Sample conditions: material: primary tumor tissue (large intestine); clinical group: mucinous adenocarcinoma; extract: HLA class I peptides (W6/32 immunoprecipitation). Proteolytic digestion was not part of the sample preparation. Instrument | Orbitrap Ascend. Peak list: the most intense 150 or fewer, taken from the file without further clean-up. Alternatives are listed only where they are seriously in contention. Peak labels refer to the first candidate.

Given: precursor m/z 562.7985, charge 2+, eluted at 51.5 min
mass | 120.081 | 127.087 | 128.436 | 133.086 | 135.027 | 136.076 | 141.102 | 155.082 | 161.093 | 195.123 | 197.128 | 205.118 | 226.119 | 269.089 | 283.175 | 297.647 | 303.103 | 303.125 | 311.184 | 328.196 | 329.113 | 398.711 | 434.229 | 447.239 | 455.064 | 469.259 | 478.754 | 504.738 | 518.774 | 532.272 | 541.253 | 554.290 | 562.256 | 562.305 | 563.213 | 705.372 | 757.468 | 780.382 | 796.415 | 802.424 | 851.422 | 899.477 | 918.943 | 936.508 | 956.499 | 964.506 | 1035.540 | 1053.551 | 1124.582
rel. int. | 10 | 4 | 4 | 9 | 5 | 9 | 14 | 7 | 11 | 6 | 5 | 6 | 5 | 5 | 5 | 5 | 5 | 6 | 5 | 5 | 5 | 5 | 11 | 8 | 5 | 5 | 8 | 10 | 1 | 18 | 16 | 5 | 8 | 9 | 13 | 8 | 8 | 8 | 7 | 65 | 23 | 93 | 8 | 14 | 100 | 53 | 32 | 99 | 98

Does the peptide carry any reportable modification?
No modification to report.

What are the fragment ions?
161.093	y2
705.372	y7
802.424	y8
899.477	y9
956.499	y10
478.754	y10²⁺
1053.551	y11
226.119	b3
851.422	b9
964.506	b10
1035.540	b11
141.102	a2
936.508	a10
554.290	prec-NH3²⁺
127.087	int PG-CO
155.082	int PG
311.184	int PGR

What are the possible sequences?
1) APGPPGRSMLAA 99%

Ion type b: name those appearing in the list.
b3, b9, b10 and b11.